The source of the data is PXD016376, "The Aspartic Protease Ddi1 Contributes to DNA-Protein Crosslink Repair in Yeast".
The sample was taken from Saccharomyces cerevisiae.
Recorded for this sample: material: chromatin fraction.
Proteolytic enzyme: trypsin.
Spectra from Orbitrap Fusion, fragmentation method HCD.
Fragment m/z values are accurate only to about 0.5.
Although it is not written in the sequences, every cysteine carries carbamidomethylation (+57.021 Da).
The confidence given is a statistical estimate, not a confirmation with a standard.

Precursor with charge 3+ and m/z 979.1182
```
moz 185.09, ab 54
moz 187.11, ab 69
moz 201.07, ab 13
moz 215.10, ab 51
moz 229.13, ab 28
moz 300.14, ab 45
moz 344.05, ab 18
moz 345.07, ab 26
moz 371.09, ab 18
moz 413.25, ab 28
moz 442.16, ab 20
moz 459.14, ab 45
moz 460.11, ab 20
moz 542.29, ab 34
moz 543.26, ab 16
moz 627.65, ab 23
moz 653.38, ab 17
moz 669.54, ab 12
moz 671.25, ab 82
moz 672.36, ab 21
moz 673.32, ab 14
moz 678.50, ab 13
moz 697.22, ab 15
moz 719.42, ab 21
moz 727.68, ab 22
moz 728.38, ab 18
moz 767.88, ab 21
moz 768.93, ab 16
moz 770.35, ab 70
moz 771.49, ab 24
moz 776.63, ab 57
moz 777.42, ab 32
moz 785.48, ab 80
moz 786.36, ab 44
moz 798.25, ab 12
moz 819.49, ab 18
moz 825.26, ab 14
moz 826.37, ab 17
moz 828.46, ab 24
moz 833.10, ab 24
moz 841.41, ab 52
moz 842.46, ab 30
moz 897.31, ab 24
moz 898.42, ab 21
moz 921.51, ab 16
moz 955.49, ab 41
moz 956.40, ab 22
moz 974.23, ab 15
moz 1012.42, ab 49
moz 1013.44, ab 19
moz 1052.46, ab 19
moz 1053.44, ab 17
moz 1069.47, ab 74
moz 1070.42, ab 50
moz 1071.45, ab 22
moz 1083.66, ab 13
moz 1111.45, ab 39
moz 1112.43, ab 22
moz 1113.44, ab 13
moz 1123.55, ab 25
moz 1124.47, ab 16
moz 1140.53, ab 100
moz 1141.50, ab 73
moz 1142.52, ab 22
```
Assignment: TLTDEHEADVNNDDIIANNAVEEIDR(+10.01)
Certainty: 0.99
Elemental formula: C113[13C]6H189N31[15N]4O51; Monoisotopic mass: 2934.3354 Da; Precursor error: -0.9 ppm; Backbone bonds with an ion: 18 of 25; Protein: Protein ERP2 (ERP2, P39704)
Explained peaks:
y1 185.09
a2 187.11
b2 215.10
y2 300.14
y3 413.25
y4 542.29
y4+i 543.26
y5 671.25
y5+i 672.36
b6 697.22
b13^2 727.68
y6 770.35
y6+i 771.49
b14^2 785.48
b7 826.37
y7 841.41
y7+i 842.46
b8 897.31
y8 955.49
y8+i 956.40
b9 1012.42
b9+i 1013.44
y9-17 1052.46
y9 1069.47
y9+i 1070.42
b20^2 1083.66
b10 1111.45
b10+i 1112.43
y10-17 1123.55
y10-17+i 1124.47
y10 1140.53
y10+i 1141.50